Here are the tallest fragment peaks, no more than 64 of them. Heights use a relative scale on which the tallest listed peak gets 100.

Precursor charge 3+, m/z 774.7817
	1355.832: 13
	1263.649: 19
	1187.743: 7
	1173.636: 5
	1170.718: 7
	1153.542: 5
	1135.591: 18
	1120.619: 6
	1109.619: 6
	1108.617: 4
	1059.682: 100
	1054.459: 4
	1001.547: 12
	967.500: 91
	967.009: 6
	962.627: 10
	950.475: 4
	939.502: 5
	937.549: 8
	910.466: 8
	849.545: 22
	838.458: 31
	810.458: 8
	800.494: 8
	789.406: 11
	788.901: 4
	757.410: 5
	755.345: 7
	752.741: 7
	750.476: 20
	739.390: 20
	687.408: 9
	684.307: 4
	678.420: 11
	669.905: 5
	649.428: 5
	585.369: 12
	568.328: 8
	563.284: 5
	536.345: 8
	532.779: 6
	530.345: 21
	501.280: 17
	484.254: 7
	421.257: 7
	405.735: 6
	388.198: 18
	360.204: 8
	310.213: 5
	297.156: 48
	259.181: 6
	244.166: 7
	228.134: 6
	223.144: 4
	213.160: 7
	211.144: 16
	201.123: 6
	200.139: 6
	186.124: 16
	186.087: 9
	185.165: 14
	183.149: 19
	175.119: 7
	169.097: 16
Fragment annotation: y(4)+ at 536.345, y(5)+ at 649.428, y(6)+ at 750.476, y(7)+ at 849.545, y(8)+ at 962.627, y(9)+ at 1059.682, y(9)++ at 530.345, y(10)+ at 1187.743, y(12)+ at 1355.832, y(12)++ at 678.420, b(2)+ at 213.160, b(4)+ at 421.257, b(5)+ at 568.328, b(7)+ at 739.390, b(8)+ at 838.458, b(9)+ at 967.500, b(9)++ at 484.254, b(10)++ at 532.779, b(11)+ at 1135.591, b(12)+ at 1263.649, y(10)-NH3+ at 1170.718, y(10)-H2O++ at 585.369, y(12)-NH3++ at 669.905, b(9)-NH3+ at 950.475, b(18)-NH3++ at 967.009, a(2)+ at 185.165, a(8)+ at 810.458, a(9)+ at 939.502, internal-PA at 169.097, internal-PL-CO at 183.149, internal-VT at 201.123, internal-PL at 211.144, internal-PAQ at 297.156, internal-PLV at 310.213, internal-PLVTLY at 687.408
Peptide call: VIAHFGNVEPAQPLVTLYLLK (prob. 0.99)
Mods: none
Share of listed intensity explained: 74%
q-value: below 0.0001
Species: Drosophila melanogaster
Measured neutral mass: 2321.323 Da

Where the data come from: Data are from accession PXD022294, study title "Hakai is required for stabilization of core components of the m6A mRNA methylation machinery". Sample from Drosophila melanogaster. The study asks how the E3 ubiquitin ligase Hakai contributes to the m6A mRNA methyltransferase complex in Drosophila S2R+ cells. Proteome analyses compared Hakai-depleted cells with lacZ dsRNA control cells using SILAC forward and reverse label swaps, and label-free proteomes were acquired for control knockdowns. Sample conditions: strain: S2R+; material: cells; genotype: control knockdown (lacZ dsRNA). The proteins had been digested by trypsin. Fragmentation by HCD; spectra measured on Q Exactive Plus.